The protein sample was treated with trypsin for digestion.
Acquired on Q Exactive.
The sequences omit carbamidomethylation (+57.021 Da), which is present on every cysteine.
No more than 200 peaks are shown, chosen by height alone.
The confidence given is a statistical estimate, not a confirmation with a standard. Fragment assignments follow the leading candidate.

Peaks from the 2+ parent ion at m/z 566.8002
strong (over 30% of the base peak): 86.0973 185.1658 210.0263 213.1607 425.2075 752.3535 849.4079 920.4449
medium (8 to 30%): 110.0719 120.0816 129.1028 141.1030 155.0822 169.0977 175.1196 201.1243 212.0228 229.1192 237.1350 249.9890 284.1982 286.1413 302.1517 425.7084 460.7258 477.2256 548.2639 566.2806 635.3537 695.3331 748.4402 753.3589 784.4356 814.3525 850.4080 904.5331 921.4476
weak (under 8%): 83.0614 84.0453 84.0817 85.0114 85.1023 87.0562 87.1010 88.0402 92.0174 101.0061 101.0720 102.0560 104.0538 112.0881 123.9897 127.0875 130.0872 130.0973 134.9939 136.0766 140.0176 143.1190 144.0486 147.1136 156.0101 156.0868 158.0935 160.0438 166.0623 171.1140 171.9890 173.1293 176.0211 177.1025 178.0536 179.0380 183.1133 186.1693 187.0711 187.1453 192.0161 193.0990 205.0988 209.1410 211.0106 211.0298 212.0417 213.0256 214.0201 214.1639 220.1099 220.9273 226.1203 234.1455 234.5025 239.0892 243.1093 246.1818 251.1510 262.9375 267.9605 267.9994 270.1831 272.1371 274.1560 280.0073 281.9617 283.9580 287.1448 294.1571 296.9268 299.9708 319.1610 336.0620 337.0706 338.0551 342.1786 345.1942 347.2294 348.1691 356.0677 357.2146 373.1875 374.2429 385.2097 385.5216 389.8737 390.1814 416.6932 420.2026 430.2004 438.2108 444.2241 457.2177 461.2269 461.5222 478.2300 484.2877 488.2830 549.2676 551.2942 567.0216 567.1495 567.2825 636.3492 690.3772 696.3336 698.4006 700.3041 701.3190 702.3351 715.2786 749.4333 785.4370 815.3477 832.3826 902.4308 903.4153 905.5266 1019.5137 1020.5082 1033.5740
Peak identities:
86.0973 → immonium L/I
87.0562 → immonium N
87.1010 → immonium L/I isotope
104.0538 → immonium M
112.0881 → immonium R-NH3
120.0816 → immonium F
127.0875 → internal PG-CO
141.1030 → internal AP-CO
143.1190 → internal VA-CO
155.0822 → internal PG
156.0868 → internal PG isotope
158.0935 → y1-NH3
169.0977 → internal AP
171.1140 → internal VA
175.1196 → y1
177.1025 → internal GF-CO
185.1658 → a2
186.1693 → a2 isotope
205.0988 → internal GF
213.1607 → b2
214.1639 → b2 isotope
226.1203 → internal APG
272.1371 → y2-NH3
284.1982 → b3
302.1517 → internal PGF
348.1691 → y6++
373.1875 → internal APGF
416.6932 → y8-NH3++
420.2026 → y3
425.2075 → y8++
425.7084 → y8++ isotope
460.7258 → y9++
461.2269 → y9++ isotope
477.2256 → y4
478.2300 → y4 isotope
548.2639 → y5
549.2676 → y5 isotope
695.3331 → y6
696.3336 → y6 isotope
752.3535 → y7
753.3589 → y7 isotope
832.3826 → y8-NH3
849.4079 → y8
850.4080 → y8 isotope
903.4153 → y9-NH3
920.4449 → y9
921.4476 → y9 isotope
1019.5137 → y10
1020.5082 → y10 isotope
Proposed peptide: IVAPGFAGMNR - near certain
Modifications: none | Monoisotopic mass: 1131.5859 Da | Mass error: -0.0 ppm | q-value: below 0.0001 | Neutral mass: 1131.586 Da | Order not shown by the fragments: M9-N10
Probable second peptide in the scan: VEGVIFNQVK [z=2] - y1 147.1136, b2 229.1192, y2 246.1818, b3 286.1413, y3 374.2429, b4 385.2097, y4 488.2830, y5 635.3537, y6 748.4402, y8 904.5331, y9 1033.5740